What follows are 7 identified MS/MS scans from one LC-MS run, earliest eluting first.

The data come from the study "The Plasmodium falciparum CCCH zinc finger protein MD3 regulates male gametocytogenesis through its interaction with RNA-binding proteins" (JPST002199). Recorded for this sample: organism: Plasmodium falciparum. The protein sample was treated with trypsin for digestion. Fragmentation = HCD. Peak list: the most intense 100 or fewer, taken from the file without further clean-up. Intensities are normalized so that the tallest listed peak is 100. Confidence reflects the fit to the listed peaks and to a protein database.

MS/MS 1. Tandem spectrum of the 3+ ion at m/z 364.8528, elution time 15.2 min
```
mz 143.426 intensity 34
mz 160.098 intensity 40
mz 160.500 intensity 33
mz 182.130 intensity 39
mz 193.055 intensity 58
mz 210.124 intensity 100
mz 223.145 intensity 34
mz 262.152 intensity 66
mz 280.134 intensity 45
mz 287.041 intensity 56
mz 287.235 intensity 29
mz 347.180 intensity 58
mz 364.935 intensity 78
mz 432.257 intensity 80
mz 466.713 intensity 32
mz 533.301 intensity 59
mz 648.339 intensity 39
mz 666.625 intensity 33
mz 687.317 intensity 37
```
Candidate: [-17.0265]-QVHPDTGISR 0.90
Mods: cyclisation to pyroglutamate on the N-terminus; Bonds covered: 4 of 9
Peak identities: y(2)+ (262.152); y(4)+ (432.257); y(5)+ (533.301); y(6)+ (648.339)

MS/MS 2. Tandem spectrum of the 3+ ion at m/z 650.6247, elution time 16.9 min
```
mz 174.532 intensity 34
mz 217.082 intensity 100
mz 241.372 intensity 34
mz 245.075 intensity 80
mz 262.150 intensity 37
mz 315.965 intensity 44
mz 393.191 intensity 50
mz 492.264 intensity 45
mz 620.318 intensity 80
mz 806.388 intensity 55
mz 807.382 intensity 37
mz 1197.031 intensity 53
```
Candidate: DETADKNAANNGEQVMSR 0.90
Mods: none; Bonds covered: 6 of 17
Peak identities: a(2)+ (217.082); b(2)+ (245.075); y(2)+ (262.150); y(3)+ (393.191); y(4)+ (492.264); y(5)+ (620.318); y(7)+ (806.388)

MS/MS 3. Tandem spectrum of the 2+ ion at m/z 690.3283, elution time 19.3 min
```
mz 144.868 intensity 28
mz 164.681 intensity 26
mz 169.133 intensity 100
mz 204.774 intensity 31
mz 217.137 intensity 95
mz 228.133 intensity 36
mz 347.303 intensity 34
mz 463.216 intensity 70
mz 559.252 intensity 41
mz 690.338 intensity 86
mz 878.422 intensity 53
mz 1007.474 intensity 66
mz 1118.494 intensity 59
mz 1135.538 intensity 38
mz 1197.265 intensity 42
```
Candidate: LMQESTNISNDK 0.90
Mods: none; Bonds covered: 5 of 11
Peak identities: a(2)+ (217.137); internal NI (228.133); y(4)+ (463.216); y(10)-H2O++ (559.252); y(8)+ (878.422); y(9)+ (1007.474); b(10)+ (1118.494); y(10)+ (1135.538)

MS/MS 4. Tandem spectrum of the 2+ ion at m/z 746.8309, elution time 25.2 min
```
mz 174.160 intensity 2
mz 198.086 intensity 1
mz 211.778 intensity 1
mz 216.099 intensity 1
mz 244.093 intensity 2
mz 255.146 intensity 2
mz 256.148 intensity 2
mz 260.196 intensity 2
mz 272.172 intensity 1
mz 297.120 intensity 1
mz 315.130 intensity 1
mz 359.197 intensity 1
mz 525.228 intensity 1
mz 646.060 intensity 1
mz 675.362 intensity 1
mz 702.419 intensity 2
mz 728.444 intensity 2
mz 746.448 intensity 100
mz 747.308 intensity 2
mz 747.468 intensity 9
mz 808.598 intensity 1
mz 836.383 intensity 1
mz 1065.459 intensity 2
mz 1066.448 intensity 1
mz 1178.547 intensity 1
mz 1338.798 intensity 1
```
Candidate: QDALDNTNDMDLK 0.90
Mods: none; Bonds covered: 5 of 12
Peak identities: a(2)+ (216.099); b(2)+ (244.093); y(2)+ (260.196); b(3)-H2O+ (297.120); b(3)+ (315.130); b(5)-H2O+ (525.228); y(7)+ (836.383); y(9)+ (1065.459); y(10)+ (1178.547)

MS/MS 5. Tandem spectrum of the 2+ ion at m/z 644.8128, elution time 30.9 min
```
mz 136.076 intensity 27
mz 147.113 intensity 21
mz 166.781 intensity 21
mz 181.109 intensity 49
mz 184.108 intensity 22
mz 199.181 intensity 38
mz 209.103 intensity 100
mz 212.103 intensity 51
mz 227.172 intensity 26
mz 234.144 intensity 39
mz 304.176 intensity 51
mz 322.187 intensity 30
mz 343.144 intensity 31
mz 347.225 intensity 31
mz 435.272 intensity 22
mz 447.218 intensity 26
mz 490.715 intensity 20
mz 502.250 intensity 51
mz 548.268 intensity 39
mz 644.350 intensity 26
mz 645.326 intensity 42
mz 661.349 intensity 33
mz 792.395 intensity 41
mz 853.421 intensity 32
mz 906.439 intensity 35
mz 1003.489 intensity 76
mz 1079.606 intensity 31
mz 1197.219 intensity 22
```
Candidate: DGIPNMLTGNEK 0.99
Mods: none; Bonds covered: 7 of 11
Peak identities: y(1)+ (147.113); internal PNM (343.144); y(4)+ (447.218); y(9)++ (502.250); y(5)+ (548.268); y(6)+ (661.349); y(7)+ (792.395); y(8)+ (906.439); y(9)+ (1003.489)

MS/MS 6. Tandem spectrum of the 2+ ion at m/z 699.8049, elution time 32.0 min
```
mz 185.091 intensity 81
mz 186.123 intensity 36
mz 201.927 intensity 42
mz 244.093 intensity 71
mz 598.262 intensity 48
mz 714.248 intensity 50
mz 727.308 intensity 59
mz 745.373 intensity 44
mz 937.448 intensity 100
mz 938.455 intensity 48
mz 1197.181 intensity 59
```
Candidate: ENMSPIEYMER 0.90
Mods: none; Bonds covered: 4 of 10
Peak identities: internal SP (185.091); b(2)+ (244.093); y(4)+ (598.262); y(5)+ (727.308); y(7)+ (937.448); y(7)+ iso1 (938.455)

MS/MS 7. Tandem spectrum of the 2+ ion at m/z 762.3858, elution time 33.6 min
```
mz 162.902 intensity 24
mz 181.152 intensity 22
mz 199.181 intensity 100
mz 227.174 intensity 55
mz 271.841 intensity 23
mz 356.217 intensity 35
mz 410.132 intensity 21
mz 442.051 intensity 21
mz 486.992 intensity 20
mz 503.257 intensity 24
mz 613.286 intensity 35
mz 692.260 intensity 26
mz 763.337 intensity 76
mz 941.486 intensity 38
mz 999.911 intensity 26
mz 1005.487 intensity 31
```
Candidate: LIEYPSALEDVM[+15.9949]K 0.90
Mods: oxidation on M12; Bonds covered: 3 of 12
Peak identities: a(2)+ (199.181); b(2)+ (227.174); b(3)+ (356.217); y(9)++ (503.257); internal PSALED (613.286); y(9)+ (1005.487)